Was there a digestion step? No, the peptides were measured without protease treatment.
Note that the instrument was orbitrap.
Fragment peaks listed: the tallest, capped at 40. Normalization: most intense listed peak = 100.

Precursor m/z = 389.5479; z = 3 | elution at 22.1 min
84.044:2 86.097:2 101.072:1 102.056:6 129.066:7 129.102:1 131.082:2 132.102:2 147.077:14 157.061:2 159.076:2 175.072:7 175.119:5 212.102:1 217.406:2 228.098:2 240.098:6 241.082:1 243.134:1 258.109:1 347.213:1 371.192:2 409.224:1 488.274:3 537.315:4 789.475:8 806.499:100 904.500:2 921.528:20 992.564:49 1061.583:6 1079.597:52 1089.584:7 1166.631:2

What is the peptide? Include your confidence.
SSADIRKAYR (99%)

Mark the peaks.
imm. L/I: 86.097
int SA-CO: 131.082
a2+: 147.077
b2-H2O+: 157.061
int SA: 159.076
b2+: 175.072
y1+: 175.119
b3-H2O+: 228.098
y5++: 347.213
y3+: 409.224
y8-NH3++: 488.274
y4+: 537.315
y6-NH3+: 789.475
y6+: 806.499
y7-NH3+: 904.500
y7+: 921.528
y8+: 992.564
y9-H2O+: 1061.583
y9+: 1079.597
precursor+: 1166.631

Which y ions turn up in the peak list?
y1, y3, y4, y5, y6, y7, y8 and y9.

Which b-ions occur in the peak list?
b2.

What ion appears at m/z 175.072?
Ion: b2+. m/z: 175.072. Corresponds to the first 2 residues (SS), charge 1+.